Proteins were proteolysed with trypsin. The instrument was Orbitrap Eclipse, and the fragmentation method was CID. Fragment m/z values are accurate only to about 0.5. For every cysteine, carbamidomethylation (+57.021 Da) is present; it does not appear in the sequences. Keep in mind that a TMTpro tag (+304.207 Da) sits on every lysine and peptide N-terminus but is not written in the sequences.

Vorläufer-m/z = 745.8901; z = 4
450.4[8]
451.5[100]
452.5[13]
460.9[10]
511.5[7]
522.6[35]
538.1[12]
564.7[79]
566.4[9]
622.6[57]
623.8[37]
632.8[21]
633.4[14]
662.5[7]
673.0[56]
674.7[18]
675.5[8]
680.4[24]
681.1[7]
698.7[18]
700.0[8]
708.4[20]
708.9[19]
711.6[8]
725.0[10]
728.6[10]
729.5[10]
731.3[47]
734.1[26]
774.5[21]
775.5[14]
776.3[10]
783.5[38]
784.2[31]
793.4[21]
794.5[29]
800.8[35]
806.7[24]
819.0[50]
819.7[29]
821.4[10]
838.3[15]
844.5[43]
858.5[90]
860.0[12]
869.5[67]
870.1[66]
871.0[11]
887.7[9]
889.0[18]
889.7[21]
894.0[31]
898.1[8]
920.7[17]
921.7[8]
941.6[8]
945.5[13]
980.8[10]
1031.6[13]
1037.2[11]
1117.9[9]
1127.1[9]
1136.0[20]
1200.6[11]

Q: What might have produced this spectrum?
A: VSCLGVTADGMAVATGSWDSFLK
Match probability: 0.99
Lower-ranked matches: n/a

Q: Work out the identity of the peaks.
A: 451.5: y1 | 564.7: y2 | 869.5: b15^2+ | 622.6: y8^2+ | 673.0: y9^2+ | 819.0: b14^2+ | 783.5: b13^2+ | 734.1: b12^2+ | 774.5: b13-18^2+ | 793.4: y12^2+ or a5 | 708.4: y10^2+ | 889.0: b16-18^2+ | 698.7: b11^2+ | 920.7: b6 | 452.5: y1 13C | 821.4: b5 | 980.8: y16^2+ | 725.0: b12-18^2+ | 887.7: y14^2+ | 921.7: b6 13C | 941.6: b17^2+ | 711.6: y3 | 898.1: b16^2+ | 511.5: b7^2+

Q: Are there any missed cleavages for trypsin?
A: The peptide contains none.